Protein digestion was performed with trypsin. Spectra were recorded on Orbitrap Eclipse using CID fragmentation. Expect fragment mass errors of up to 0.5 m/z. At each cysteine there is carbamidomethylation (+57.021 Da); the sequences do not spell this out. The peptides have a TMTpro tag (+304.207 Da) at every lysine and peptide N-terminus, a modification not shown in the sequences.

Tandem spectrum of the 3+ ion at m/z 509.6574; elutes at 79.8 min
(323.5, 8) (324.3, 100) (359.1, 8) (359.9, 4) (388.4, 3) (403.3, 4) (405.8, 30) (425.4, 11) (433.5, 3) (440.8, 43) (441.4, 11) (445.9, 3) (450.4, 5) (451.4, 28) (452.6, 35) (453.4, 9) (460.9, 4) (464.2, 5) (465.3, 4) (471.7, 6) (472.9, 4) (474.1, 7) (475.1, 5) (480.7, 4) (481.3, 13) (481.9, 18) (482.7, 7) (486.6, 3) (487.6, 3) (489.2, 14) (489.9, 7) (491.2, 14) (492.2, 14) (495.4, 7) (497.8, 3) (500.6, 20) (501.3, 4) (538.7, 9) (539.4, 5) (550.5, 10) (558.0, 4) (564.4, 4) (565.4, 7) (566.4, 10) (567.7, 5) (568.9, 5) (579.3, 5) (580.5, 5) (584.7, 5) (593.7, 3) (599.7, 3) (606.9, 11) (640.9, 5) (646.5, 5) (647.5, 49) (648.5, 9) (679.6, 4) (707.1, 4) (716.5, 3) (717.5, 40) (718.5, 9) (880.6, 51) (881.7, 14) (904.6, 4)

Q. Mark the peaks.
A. y1 451.4, y2 550.5, y3 647.5, y3++ 324.3, y4++ 405.8, b3 717.5, b4 880.6, b4++ 440.8, b5++ 489.2, y3 isotope 648.5, b3 isotope 718.5, b4 isotope 881.7

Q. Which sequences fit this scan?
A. LWIYPVK [90%]

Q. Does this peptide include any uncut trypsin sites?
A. It has none.